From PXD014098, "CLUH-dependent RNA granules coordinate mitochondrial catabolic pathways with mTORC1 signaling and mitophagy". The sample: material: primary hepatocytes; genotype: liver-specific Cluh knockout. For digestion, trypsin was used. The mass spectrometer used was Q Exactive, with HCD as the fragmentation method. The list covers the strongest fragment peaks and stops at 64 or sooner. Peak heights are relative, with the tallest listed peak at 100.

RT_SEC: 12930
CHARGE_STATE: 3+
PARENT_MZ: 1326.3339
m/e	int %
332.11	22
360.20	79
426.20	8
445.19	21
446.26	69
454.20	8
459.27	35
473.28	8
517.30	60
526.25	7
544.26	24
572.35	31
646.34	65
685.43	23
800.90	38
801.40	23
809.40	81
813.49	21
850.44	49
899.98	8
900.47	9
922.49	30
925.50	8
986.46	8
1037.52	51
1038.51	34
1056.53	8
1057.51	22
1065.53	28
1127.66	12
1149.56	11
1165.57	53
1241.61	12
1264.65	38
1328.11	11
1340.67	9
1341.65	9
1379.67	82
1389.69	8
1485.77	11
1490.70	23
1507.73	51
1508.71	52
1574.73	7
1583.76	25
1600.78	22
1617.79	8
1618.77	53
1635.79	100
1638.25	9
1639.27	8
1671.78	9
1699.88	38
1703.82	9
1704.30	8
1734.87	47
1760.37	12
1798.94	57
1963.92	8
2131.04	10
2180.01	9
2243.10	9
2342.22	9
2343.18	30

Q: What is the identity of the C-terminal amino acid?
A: K (lysine).

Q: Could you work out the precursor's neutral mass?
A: First m/z − 1.00728, then × 3: 3975.980 Da.

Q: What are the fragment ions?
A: 446.26: y4, 517.30: y5 +A, 646.34: y6 +E, 809.40: y7 +Y, 922.49: y8 +L, 1037.52: y9 +D, 1165.57: y10 +Q, 1264.65: y11 +V, 1379.67: y12 +D, 1507.73: y13 +Q, 1635.79: y14 +Q, 1734.87: y15 +V, 360.20: b3 +M(ox)LV, 459.27: b4 +V, 572.35: b5 +L, 685.43: b6 +L, 813.49: b7 +Q, 1127.66: b10 +GTR, 1485.77: b13 +END, 1600.78: b14 +D, 800.90: b14++, 1699.88: b15 +V, 850.44: b15++, 1798.94: b16 +V, 899.98: b16++, 1065.53: b19++ +SED, 2243.10: b20 +L, 2342.22: b21 +V, 1490.70: y13-NH3, 1617.79: y14-H2O, 1618.77: y14-NH3, 1638.25: y29-NH3++, 1583.76: b14-NH3, 1056.53: b19-H2O++, 332.11: int(SED), 445.19: int(SEDL)

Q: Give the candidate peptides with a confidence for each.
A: M(ox)LVVLLQGTRENDDVVSEDLVQQDVQDLYEAGELK
Estimated probability: 0.99
Other possibilities: n/a

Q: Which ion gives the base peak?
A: The peak at m/z 1635.79 comes from y14, that is, the last 14 residues (QQDVQDLYEAGELK), charge 1+.

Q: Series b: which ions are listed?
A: b3, b4, b5, b6, b7, b10, b13, b14, b15, b16, b19, b20 and b21.

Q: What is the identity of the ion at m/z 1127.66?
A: m/z 1127.66 is b10: the first 10 residues (MLVVLLQGTR), charge 1+.

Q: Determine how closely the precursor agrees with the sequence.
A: Error in ppm: +4.4 (calculated m/z 1326.3280).